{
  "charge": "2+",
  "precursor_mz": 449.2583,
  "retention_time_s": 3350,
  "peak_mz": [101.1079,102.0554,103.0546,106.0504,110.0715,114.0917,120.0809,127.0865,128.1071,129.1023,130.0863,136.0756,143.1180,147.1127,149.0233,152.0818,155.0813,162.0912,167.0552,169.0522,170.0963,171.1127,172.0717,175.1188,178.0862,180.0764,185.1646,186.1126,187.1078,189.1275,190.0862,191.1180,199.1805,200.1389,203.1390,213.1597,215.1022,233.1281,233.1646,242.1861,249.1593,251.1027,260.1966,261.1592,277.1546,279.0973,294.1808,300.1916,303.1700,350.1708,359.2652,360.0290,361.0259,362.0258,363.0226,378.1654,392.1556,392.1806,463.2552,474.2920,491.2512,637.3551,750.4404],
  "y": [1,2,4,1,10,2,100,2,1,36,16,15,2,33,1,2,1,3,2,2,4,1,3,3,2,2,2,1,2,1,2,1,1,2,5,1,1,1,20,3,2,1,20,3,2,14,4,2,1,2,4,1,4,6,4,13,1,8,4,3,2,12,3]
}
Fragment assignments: 120.08 is imm(F), 129.10 is y_1-H2O, 147.11 is y_1, 233.16 is a_2, 260.20 is y_2, 130.09 is y_1-NH3, 136.08 is imm(Y), 279.10 is internal YD, 378.17 is internal YDV, 637.36 is y_5, 392.18 is internal LYD, 359.27 is y_3, 750.44 is y_6, 261.16 is b_2, 474.29 is y_4, 242.19 is y_2-H2O, 185.16 is internal VI-CO, 249.16 is internal LY-CO, 491.25 is internal LYDV, 187.11 is internal DV-CO, 277.15 is internal LY, 251.10 is internal YD-CO, 213.16 is internal VI, 101.11 is imm(K), 215.10 is internal DV
Best hit: FLYDVIK
Reliability: confident
Theoretical neutral mass: 896.5008 Da; Backbone bonds with an ion: 6 of 6; Protein: Collagen alpha-3(VI) chain (COL6A3, A0A5F5PTP6); Residues: 167-173; Taxon: Equus caballus; Precursor neutral mass: 896.502 Da; Termini: one end was not made by the enzyme

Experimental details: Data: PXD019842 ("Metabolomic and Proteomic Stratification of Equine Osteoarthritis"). Organism(s): Equus caballus. Experimental condition: material: synovial fluid; extract: ProteoMiner depleted. The protein sample was treated with trypsin for digestion. MS/MS acquired on Q Exactive.